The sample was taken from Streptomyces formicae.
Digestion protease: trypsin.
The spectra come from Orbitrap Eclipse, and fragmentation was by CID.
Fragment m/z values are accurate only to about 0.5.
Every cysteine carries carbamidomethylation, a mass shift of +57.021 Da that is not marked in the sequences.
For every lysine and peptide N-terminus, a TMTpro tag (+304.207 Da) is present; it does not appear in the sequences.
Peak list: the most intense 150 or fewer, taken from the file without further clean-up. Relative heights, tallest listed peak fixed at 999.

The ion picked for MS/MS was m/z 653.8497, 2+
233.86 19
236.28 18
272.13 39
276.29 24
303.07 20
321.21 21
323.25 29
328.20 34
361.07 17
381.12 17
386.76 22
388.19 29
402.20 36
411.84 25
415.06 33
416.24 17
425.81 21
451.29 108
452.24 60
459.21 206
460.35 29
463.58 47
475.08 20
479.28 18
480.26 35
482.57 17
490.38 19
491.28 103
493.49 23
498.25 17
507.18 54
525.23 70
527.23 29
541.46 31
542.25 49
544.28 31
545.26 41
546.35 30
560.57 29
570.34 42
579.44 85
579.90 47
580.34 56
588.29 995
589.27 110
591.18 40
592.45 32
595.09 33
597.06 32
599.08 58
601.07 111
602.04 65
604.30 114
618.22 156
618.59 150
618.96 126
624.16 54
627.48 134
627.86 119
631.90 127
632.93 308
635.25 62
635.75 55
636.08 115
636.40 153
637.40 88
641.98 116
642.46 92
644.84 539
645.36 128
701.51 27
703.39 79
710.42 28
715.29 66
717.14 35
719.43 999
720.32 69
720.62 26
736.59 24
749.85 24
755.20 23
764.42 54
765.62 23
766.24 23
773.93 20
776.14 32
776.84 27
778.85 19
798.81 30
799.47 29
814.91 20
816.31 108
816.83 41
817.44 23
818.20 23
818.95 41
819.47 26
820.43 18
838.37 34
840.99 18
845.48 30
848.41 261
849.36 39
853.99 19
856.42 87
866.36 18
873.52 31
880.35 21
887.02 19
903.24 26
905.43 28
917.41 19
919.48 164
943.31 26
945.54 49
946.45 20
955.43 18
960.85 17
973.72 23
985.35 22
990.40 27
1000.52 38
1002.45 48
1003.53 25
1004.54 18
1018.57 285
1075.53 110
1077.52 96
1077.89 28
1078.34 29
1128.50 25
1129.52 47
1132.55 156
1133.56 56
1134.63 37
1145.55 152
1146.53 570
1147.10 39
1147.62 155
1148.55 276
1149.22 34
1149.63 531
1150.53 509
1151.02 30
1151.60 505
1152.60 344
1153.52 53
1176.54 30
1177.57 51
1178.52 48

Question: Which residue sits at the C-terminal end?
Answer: Arginine (R)

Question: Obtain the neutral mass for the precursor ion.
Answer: 1305.685 Da, the result of (m/z minus 1.00728) times 2.

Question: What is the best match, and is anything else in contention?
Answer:
1. GELDEAVGGR - confident, 99%

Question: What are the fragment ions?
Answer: 272.13 is y3-17 | 388.19 is y4 | 459.21 is y5 | 460.35 is y5 iso1 | 491.28 is b2 | 588.29 is y6 | 589.27 is y6 iso1 | 604.30 is b3 | 644.84 is prec-18(2+) | 703.39 is y7 | 719.43 is b4 | 720.32 is b4 iso1 | 816.31 is y8 | 848.41 is b5 | 849.36 is b5 iso1 | 919.48 is b6 | 945.54 is y9 | 946.45 is y9 iso1 | 1000.52 is b7-18 | 1018.57 is b7 | 1075.53 is b8 | 1132.55 is b9 | 1133.56 is b9 iso1

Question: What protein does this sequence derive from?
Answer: Exoenzymes regulatory protein AepA in lipid-linked oligosaccharide synthesis cluster (KY5_1166c, A0A291Q3Y6), residues 143 to 152.

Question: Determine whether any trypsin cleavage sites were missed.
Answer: Count: 0.

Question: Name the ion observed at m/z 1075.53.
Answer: The ion at m/z 1075.53 is b8, corresponding to the first 8 residues (GELDEAVG), charge 1+.